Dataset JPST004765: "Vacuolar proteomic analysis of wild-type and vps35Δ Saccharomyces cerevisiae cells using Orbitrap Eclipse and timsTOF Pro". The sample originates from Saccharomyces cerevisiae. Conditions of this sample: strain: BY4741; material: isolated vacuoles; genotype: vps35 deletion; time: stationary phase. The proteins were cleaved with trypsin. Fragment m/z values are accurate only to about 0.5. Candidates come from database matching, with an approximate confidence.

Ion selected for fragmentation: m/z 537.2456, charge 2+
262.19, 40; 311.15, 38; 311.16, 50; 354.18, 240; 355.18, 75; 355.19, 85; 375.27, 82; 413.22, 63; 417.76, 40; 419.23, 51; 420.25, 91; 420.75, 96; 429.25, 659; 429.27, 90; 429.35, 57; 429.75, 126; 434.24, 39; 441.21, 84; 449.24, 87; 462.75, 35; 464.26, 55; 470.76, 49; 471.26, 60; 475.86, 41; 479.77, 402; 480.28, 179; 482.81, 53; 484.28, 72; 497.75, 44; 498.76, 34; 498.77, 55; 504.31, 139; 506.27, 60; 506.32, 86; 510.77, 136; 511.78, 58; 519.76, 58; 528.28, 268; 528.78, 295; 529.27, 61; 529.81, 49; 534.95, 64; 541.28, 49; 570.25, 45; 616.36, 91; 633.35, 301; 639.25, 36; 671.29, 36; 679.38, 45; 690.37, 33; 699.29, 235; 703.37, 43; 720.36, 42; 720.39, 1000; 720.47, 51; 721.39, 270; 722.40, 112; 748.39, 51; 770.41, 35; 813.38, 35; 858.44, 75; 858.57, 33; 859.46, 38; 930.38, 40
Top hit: DTHSEEISR, probability 99%
Modifications: none
Elemental formula: C42H68N14O19
Calculated monoisotopic mass: 1072.4785 Da
Matched intensity: 55%
Bond coverage: 7 of 8
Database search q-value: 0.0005
Organism: Saccharomyces cerevisiae
Residues the ladder does not order: S8-R9
Ion assignments: y6 at 720.39; y7^2 at 429.25; y8^2 at 479.77; y5 at 633.35; parent-18^2 at 528.28; b3 at 354.18; b6 at 699.29; y4 at 504.31; y7-18^2 at 420.25; y5-17 at 616.36; b4 at 441.21; y3 at 375.27; b3+i at 355.18; a4 at 413.22; b5 at 570.25; y6-17 at 703.37; y2 at 262.19; a6 at 671.29